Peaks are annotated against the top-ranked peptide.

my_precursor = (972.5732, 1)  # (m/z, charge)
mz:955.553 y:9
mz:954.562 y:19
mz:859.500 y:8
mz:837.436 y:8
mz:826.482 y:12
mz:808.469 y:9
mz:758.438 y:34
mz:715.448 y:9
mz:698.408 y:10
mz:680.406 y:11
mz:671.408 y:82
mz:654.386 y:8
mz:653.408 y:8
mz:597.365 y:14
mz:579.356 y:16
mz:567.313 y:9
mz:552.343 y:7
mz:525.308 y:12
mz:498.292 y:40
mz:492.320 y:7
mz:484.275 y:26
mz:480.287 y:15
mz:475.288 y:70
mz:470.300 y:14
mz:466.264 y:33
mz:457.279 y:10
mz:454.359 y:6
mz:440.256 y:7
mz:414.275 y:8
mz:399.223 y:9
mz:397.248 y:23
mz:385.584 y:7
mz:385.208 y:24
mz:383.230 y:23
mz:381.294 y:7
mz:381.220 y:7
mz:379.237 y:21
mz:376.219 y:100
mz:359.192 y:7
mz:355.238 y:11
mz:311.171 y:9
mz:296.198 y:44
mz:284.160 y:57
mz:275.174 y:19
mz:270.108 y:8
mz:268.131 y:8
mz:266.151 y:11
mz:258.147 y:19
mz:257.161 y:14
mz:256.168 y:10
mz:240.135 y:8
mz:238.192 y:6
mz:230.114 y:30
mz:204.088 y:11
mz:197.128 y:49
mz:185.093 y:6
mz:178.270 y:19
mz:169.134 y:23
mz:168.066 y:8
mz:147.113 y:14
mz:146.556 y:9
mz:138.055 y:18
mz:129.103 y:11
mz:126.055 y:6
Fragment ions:
y(1) +K 147.113
y(2) +Q 275.174
y(3) +T 376.219
y(4) +V 475.288
y(6) +PV 671.408
y(7) +S 758.438
y(8) +T 859.500
b(4) 399.223
b(5) +V 498.292
b(6) +V 597.365
b(7) +T 698.408
y(1)-H2O 129.103
y(2)-H2O 257.161
y(4)-H2O 457.279
y(6)-NH3 654.386
b(5)-H2O 480.287
b(6)-H2O 579.356
b(7)-H2O 680.406
a(5) 470.300
parent-H2O 954.562
parent-NH3 955.553
internal PV-CO 169.134
internal SP 185.093
internal PV 197.128
internal TQ 230.114
internal SPV-H2O 266.151
internal SPV 284.160
internal PVV 296.198
internal SPVV 383.230
internal TSPV 385.208
Suggested sequence: ITSPVVTQK (prob. 99%)
Modified residues: none | Calculated mass: 971.5651 Da | Matched intensity: 68% | From protein: 3-hydroxy-3-methylglutaryl-coenzyme A reductase (HMGCR, P04035) | Residues: 354-362 | Species: Homo sapiens | Stretches of unproven order: none

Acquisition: Material from Homo sapiens was analysed. Cell lysis, HLA class I capture with W6/32 or HLA-DR capture with L243 on Protein A Sepharose, acetic acid elution, MWCO filtration, C18 StageTip desalting; nanoLC-MS/MS on in-house C18 columns, Orbitrap Elite (patients) or Fusion Lumos (cell lines). Experimental condition: clinical group: acute myeloid leukemia; extract: HLA-bound peptides (immunoprecipitation). Proteolytic digestion was not part of the sample preparation. Peptides were fragmented with HCD.